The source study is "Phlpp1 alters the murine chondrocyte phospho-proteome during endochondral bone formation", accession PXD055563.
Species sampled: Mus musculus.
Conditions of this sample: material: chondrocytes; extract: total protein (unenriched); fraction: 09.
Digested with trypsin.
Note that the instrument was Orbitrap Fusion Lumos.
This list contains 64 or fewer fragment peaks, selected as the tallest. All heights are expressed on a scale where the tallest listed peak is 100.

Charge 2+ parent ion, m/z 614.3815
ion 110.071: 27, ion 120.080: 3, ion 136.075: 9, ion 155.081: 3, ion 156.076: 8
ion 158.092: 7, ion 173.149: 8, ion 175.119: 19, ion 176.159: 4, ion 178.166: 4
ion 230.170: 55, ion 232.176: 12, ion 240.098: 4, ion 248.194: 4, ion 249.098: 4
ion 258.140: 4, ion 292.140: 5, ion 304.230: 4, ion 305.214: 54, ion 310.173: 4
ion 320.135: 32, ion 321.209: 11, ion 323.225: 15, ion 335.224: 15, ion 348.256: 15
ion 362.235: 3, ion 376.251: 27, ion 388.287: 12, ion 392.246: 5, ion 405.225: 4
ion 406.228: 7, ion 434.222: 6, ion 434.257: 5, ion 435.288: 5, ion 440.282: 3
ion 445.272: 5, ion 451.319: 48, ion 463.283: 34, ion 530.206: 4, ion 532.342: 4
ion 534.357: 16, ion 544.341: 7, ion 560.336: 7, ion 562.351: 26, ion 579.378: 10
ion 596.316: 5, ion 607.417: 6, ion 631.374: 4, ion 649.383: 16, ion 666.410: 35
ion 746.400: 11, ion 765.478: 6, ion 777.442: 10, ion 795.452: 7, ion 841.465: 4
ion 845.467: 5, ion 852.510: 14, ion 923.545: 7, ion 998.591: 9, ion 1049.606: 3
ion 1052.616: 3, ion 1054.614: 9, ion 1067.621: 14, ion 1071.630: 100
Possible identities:
1. [+304.2071]-ASVSGAK[+304.2071], probability 0.98
Molecular formula: C41[13C]14H96N10[15N]4O16
Precursor error: +0.4 ppm
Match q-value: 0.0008
Observed mass: 1226.748 Da
Peak annotations: {"whole tag": 305.214, "y1": 451.319, "y4": 666.410, "b2": 463.283, "b1": 376.251, "b3": 562.351, "a3": 534.357, "b4": 649.383, "a1": 348.256, "y6": 852.510, "b6": 777.442, "y3": 579.378, "b3-H2O": 544.341, "y5": 765.478, "b2-H2O": 445.272, "a2": 435.288, "b4-H2O": 631.374}